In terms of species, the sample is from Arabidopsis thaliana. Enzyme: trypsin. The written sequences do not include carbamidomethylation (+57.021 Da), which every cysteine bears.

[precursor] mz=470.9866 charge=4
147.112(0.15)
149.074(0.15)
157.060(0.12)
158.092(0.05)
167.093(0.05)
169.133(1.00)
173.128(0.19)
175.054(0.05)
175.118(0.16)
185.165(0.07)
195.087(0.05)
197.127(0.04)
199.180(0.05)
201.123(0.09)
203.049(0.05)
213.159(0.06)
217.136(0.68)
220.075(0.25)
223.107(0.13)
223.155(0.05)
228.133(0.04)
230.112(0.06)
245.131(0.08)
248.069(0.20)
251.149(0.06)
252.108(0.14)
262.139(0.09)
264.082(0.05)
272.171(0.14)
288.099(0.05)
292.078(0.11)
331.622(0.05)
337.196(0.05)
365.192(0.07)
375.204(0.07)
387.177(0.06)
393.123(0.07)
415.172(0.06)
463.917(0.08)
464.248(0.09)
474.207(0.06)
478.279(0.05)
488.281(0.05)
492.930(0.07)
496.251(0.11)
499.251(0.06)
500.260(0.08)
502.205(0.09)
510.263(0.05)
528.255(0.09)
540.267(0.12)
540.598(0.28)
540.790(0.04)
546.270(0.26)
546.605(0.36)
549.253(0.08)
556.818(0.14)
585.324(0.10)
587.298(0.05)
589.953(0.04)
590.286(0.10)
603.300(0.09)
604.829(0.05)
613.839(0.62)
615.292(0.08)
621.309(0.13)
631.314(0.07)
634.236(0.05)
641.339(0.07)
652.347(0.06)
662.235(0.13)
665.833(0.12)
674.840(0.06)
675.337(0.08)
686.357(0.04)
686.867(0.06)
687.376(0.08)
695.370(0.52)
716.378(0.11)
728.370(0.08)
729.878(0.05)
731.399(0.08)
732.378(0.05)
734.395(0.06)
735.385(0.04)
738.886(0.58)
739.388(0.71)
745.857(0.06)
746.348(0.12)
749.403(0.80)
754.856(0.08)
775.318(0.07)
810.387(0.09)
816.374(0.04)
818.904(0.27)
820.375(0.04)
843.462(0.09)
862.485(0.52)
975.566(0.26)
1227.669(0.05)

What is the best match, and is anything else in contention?
* LMCSYGGHILPRPHDK: firm, 99%

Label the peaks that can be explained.
147.112 y1; 167.093 internal GH-CO; 195.087 internal GH; 217.136 a2; 220.075 internal CS-CO; 223.155 internal HI-CO; 245.131 b2; 248.069 internal CS; 251.149 internal HI; 252.108 internal GGH; 262.139 y2; 264.082 internal MC-CO; 292.078 internal MC; 365.192 internal GGHI; 375.204 y6²⁺; 415.172 internal YGGH; 463.917 y12³⁺; 464.248 y12³⁺ isotope; 488.281 y8²⁺; 492.930 y13³⁺; 496.251 y4; 540.598 b14³⁺; 546.270 y14³⁺; 546.605 y14³⁺ isotope; 556.818 y9²⁺; 585.324 y10²⁺; 589.953 y15³⁺; 603.300 internal PRPHD; 604.829 y11-H2O²⁺; 613.839 y11²⁺; 615.292 b11²⁺; 652.347 y5; 686.357 y12-H2O²⁺; 686.867 y12-NH3²⁺; 695.370 y12²⁺; 729.878 y13-H2O²⁺; 731.399 y6-H2O; 732.378 y6-NH3; 738.886 y13²⁺; 739.388 y13²⁺ isotope; 749.403 y6; 810.387 b14²⁺; 818.904 y14²⁺; 862.485 y7; 975.566 y8